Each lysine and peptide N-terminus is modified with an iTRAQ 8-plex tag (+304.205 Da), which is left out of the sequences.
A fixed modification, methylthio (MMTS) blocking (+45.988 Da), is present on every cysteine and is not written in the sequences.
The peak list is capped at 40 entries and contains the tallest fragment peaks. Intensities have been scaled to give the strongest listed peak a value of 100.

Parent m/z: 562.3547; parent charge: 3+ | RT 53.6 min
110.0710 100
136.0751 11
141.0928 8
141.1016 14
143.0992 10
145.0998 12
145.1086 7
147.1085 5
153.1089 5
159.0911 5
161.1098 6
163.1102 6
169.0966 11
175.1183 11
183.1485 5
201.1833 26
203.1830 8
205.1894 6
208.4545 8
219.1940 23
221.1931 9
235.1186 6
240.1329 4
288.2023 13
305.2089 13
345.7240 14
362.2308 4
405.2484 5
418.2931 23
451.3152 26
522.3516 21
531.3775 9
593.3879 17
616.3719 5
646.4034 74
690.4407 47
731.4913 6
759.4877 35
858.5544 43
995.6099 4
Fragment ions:
451.3152	y1
522.3516	y2
593.3879	y3
690.4407	y4
345.7240	y4++
418.2931	b1
531.3775	b2
646.4034	b3
759.4877	b4
858.5544	b5
995.6099	b6
731.4913	a4
141.1016	PA-CO internal
169.0966	PA internal
235.1186	HP internal
240.1329	PAA internal
110.0710	imm(H)
305.2089	whole tag
Putative peptide: LLDIVHPAAK (0.99)
Theoretical neutral mass: 1684.0497 Da | Intensity explained: 70% | Precursor neutral mass: 1684.042 Da | Residues the ladder does not order: none

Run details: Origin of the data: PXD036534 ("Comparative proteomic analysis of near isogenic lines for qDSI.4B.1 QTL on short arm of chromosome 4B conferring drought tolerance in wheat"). The sample was obtained from Triticum aestivum. Recorded for this sample: strain: near-isogenic line pair qDSI.4B.1-8; material: flag leaf; time: 7 days after anthesis; fraction: 8. Proteins were subjected to digestion with trypsin. Instrument: Q Exactive HF.